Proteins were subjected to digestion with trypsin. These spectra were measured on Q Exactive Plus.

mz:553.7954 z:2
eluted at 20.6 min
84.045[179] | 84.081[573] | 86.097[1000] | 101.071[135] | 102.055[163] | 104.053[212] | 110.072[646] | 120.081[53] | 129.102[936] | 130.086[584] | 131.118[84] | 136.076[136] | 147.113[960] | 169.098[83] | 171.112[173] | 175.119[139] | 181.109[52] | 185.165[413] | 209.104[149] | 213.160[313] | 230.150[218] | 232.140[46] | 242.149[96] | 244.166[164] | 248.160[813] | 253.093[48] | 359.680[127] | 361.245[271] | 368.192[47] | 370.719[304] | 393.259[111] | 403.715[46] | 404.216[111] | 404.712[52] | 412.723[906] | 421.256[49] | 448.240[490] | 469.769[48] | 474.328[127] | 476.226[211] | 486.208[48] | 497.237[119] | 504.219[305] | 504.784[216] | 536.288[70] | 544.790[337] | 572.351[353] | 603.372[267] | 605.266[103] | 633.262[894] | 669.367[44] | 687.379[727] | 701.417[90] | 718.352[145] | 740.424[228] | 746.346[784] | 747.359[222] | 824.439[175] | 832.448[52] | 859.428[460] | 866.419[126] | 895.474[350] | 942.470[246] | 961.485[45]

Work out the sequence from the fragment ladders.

The precursor at m/z 553.7954 with charge 2+ has a neutral mass of 1105.576 Da.

Here is the y series, read from the C-terminus and starting from water plus a proton (19.018):
y1 147.113: +128.095 = K
y2 248.160: +101.047 = T
y3 361.245: +113.085 = L/I
y4 474.328: +113.083 = L/I
y5 603.372: +129.044 = E
y6 740.424: +137.052 = H
What remains between the final y ion and the whole peptide (MH+)? 366.16 = residues left unassigned

b ions: N-terminus first, starting mass one proton (1.007):
b 504.219: +503.212 = residues left unassigned
b 633.262: +129.043 = E
b 746.346: +113.084 = L/I
b 859.428: +113.082 = L/I
From the final b ion to the full peptide (MH+, water subtracted): 229.14 = perhaps K + T (order unknown)

Reading, N- to C-terminus: [gap 366.16]HELLTK (unresolved stretches are given as masses). Each L may be isoleucine.

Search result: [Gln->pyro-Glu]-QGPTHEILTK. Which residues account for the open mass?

Gap 366.16 -> [Gln->pyro-Glu]-QGPT (366.154)
The whole peptide comes to 1105.577 Da, against 1105.576 measured.

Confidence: confident, 99%
Annotated peaks: 86.097 (imm. L/I) | 147.113 (y1+) | 129.102 (y1-H2O+) | 633.262 (b6+) | 248.160 (y2+) | 746.346 (b7+) | 110.072 (imm. H) | 130.086 (y1-NH3+) | 84.081 (imm. K-NH3) | 859.428 (b8+) | 544.790 (precursor-H2O++) | 504.219 (b5+) | 370.719 (y6++) | 361.245 (y3+) | 603.372 (y5+) | 942.470 (b9-H2O+) | 740.424 (y6+) | 230.150 (y2-H2O+) | 476.226 (a5+) | 84.045 (a1+) | 102.055 (imm. E) | 718.352 (a7+) | 101.071 (imm. Q) | 474.328 (y4+) | 605.266 (a6+) | 469.769 (y8++) | 486.208 (b5-H2O+)